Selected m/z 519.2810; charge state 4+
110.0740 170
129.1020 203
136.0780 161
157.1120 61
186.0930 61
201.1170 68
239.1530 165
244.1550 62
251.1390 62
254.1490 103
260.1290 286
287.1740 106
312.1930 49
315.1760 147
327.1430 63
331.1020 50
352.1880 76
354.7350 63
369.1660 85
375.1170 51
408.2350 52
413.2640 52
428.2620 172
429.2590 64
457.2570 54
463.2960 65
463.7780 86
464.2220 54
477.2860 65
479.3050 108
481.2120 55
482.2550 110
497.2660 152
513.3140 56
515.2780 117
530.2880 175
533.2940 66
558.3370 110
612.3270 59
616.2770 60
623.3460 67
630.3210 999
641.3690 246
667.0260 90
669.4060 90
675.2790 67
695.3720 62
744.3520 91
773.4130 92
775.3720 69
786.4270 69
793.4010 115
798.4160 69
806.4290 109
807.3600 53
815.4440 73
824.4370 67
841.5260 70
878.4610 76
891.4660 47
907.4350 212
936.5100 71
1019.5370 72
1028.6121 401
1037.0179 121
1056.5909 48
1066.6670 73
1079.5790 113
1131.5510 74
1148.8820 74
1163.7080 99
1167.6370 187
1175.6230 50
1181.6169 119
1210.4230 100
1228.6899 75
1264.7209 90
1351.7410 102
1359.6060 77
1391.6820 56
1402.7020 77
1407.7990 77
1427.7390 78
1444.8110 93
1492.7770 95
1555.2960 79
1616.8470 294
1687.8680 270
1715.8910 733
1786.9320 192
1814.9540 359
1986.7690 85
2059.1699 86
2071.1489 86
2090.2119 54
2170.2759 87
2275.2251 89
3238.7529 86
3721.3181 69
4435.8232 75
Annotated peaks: {"b6+": 630.3210, "y11++": 641.3690, "b8+": 907.4350, "y10+": 1167.6370, "b4+": 428.2620, "imm H": 110.0740, "imm Y": 136.0780, "b5-H2O+": 497.2660, "b3+": 315.1760, "b5+": 515.2780, "b7+": 793.4010, "y12+++": 482.2550, "a3+": 287.1740, "b13+": 1492.7770, "y12+": 1444.8110, "y11-NH3+": 1264.7209, "y6+": 669.4060, "y8++": 463.7780, "y12-NH3+": 1427.7390, "y9+++": 352.1880, "b10-NH3+": 1131.5510, "y7+": 798.4160, "b7-H2O+": 775.3720, "y4-H2O+": 463.2960, "b4+ iso1": 429.2590, "b6-H2O+": 612.3270}
Leading candidate: GRTLSDYNIQKESTLHLV (99%)
Formula: C90H148N26O30
Mass error: +4.5 ppm
Matched intensity: 33%
Cleavages seen: 11 of 17
Observed mass: 2073.095 Da
Stretches of unproven order: G1-T3, T14-V18

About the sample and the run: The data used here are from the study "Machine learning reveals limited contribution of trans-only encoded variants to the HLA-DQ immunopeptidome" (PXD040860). The sample was taken from Homo sapiens. Sample details: run type: fraction series; strain: IHW09023; material: HLA-homozygous B lymphoblastoid cells; medium: RPMI with 15% fetal bovine serum and sodium pyruvate; extract: HLA-DQ-bound peptides (SPVL3 antibody affinity eluate); fraction: RP-HPLC fraction 22. The peptides were measured without protease digestion. Acquisition instrument: TripleTOF 5600.